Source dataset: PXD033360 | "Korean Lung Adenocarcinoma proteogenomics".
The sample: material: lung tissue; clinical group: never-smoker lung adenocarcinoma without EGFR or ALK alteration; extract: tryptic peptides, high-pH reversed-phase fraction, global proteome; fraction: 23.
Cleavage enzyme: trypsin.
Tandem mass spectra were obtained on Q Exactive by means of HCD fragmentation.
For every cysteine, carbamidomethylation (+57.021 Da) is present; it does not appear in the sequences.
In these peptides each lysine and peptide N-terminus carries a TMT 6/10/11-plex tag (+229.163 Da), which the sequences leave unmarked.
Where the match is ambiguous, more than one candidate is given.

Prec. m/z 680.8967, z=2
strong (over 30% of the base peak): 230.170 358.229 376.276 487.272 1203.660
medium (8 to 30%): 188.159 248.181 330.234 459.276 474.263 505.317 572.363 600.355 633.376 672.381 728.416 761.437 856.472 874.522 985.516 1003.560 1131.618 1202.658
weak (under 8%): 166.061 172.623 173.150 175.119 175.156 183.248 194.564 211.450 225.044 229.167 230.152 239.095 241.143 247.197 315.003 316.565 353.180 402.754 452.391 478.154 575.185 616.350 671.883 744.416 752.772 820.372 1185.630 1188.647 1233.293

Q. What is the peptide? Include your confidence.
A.
#1 QEIQQEK (fairly confident, 95%)
#2 QELQQEK (doubtful, 5%)

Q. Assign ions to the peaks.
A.
230.170	intact tag
487.272	b(2)
376.276	y(1)
358.229	b(1)
728.416	b(4)
600.355	b(3)
633.376	y(3)
874.522	y(5)
761.437	y(4)
330.234	a(1)
1003.560	y(6)
459.276	a(2)
505.317	y(2)
672.381	p-NH3++
856.472	b(5)
985.516	b(6)
572.363	a(3)
671.883	p-H2O++
744.416	y(4)-NH3
616.350	y(3)-NH3

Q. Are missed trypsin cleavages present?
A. Zero missed sites.

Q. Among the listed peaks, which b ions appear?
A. b1, b2, b3, b4, b5 and b6.

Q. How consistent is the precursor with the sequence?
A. The deviation from the calculated m/z of 680.8955 is +1.8 ppm.

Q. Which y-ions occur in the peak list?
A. y1, y2, y3, y4, y5 and y6.